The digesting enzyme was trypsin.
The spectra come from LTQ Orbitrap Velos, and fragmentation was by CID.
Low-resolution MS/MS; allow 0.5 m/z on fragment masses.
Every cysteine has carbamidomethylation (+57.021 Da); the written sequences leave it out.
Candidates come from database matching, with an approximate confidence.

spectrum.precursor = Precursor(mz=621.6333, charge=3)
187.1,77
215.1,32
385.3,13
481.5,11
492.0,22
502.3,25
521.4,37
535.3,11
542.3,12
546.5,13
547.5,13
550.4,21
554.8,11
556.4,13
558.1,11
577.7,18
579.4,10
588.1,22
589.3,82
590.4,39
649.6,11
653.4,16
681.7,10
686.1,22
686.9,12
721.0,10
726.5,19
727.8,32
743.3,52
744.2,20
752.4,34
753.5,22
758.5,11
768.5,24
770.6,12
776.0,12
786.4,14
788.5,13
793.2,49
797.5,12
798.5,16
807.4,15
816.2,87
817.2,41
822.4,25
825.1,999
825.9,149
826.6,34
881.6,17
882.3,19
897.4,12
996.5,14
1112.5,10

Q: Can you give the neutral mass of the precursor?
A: 1861.878 Da = 3 × (m/z − 1.00728).

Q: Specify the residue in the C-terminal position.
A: Lysine, written K.

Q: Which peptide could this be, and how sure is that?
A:
#1 TIYDKM[+15.9949]VDEYSLNAGK, probability 99%

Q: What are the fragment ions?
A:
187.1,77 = unassigned
215.1,32 = b2
385.3,13 = unassigned
481.5,11 = unassigned
492.0,22 = b8²⁺
502.3,25 = y5
521.4,37 = unassigned
535.3,11 = unassigned
542.3,12 = unassigned
546.5,13 = unassigned
547.5,13 = unassigned
550.4,21 = y14³⁺
554.8,11 = unassigned
556.4,13 = unassigned
558.1,11 = unassigned
577.7,18 = unassigned
579.4,10 = unassigned
588.1,22 = y15³⁺
589.3,82 = y6
590.4,39 = y6 iso1
649.6,11 = unassigned
653.4,16 = unassigned
681.7,10 = unassigned
686.1,22 = y12²⁺
686.9,12 = unassigned
721.0,10 = unassigned
726.5,19 = unassigned
727.8,32 = unassigned
743.3,52 = y13²⁺
744.2,20 = unassigned
752.4,34 = y7
753.5,22 = unassigned
758.5,11 = unassigned
768.5,24 = b6
770.6,12 = unassigned
776.0,12 = unassigned
786.4,14 = unassigned
788.5,13 = unassigned
793.2,49 = unassigned
797.5,12 = unassigned
798.5,16 = unassigned
807.4,15 = unassigned
816.2,87 = y14-H2O²⁺ or y14-NH3²⁺
817.2,41 = unassigned
822.4,25 = unassigned
825.1,999 = y14²⁺
825.9,149 = unassigned
826.6,34 = unassigned
881.6,17 = unassigned
882.3,19 = unassigned
897.4,12 = unassigned
996.5,14 = y9
1112.5,10 = unassigned